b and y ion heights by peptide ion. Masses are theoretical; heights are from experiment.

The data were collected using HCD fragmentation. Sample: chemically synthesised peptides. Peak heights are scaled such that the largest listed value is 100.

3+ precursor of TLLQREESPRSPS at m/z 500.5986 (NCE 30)
203.103 <2> y2
215.139 <10> b2
522.757 <3> y9 2+
543.289 <4> y5
586.786 <17> y10 2+
630.321 <3> y6
643.328 <100> y11 2+
699.870 <8> y12 2+

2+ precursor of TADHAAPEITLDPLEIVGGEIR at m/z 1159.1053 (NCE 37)
173.092 <1> b2
175.119 <10> y1
288.119 <2> b3
288.203 <11> y2
425.178 <30> b4
474.267 <2> y4
496.215 <58> b5
531.289 <5> y5
567.252 <36> b6
630.357 <5> y6
743.441 <10> y7
793.348 <3> b8
872.484 <2> y8
906.432 <2> b9
1082.620 <100> y10
1197.647 <4> y11
1235.590 <2> b12
1310.731 <3> y12
1411.779 <6> y13
1524.863 <3> y14
1653.906 <1> y15
1750.958 <18> y16
1821.996 <4> y17
1893.033 <2> y18

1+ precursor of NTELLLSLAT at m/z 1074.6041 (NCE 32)
191.103 <2> y2
216.098 <65> b2
345.140 <60> b3
458.225 <100> b4
571.309 <48> b5
684.393 <12> b6
771.425 <8> b7

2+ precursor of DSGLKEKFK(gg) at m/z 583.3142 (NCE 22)
203.066 <3> b2
260.088 <8> b3
261.156 <22> y1
373.172 <14> b4
397.232 <3> y5 2+
408.224 <15> y2
453.774 <5> y6 2+
482.285 <23> y7 2+
501.267 <3> b5
525.801 <100> y8 2+
536.319 <8> y3
630.309 <8> b6
665.362 <26> y4
758.404 <11> b7
793.457 <33> y5
905.473 <15> b8
963.562 <4> y7

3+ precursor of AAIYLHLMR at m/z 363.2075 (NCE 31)
143.081 <24> b2
175.119 <41> y1
278.655 <95> y4 2+
306.159 <17> y2
335.197 <34> y5 2+
416.729 <34> y6 2+
419.243 <54> y3
473.271 <7> y7 2+
508.789 <2> y8 2+
556.302 <100> y4
669.386 <71> y5
832.450 <57> y6